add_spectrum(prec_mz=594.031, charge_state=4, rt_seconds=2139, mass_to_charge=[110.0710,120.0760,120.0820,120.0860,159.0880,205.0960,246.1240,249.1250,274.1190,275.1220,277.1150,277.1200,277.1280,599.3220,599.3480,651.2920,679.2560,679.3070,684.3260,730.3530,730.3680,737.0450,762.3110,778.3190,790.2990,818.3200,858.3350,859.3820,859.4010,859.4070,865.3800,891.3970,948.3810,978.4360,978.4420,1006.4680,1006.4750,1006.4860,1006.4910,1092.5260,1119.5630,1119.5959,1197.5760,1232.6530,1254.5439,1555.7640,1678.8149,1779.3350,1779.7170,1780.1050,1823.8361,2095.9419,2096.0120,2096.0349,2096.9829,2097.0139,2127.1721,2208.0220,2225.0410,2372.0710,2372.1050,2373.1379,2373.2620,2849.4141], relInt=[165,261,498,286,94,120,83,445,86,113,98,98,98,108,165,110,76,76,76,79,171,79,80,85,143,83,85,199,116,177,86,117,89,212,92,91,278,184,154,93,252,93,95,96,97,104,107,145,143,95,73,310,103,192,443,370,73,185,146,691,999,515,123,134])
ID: FESWMHHWLLFEMSRHSL
Conf.: secure
Modified residues: none
Chemical formula: C111H153N29O26S2
Share of listed intensity explained: 31%
Cleavages seen: 9 of 17
From protein: HLA class II histocompatibility antigen gamma chain (CD74, P04233)
Residues: 181-198
Observed mass: 2372.095 Da
Order not fixed by the main ion series: F1-E2, S3-W4, M5-H6, H7-W8, S14-L18
Peak identities: 110.07 = immonium H, 120.08 = immonium F, 249.13 = a2+, 277.12 = b2+, 599.32 = y5+, 684.33 = b10++, 730.37 = y6+, 818.32 = b6+, 859.41 = y7+, 1006.48 = y8+, 1119.56 = y9+, 1232.65 = y10+, 1254.54 = b9+, 1555.76 = y12+, 1823.84 = y14+, 2096.98 = y16+, 2208.02 = y17-H2O+, 2225.04 = b17-NH3+

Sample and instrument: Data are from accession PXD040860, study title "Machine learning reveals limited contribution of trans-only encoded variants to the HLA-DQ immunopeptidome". Organism(s): Homo sapiens. The sample: run type: fraction series; strain: IHW09013; material: HLA-homozygous B lymphoblastoid cells; medium: RPMI with 15% fetal bovine serum and sodium pyruvate; extract: HLA-DQ-bound peptides (SPVL3 antibody affinity eluate); fraction: RP-HPLC fraction 27. Keep in mind that nobody digested this sample with a protease before measuring it. The mass spectrometer was TripleTOF 5600.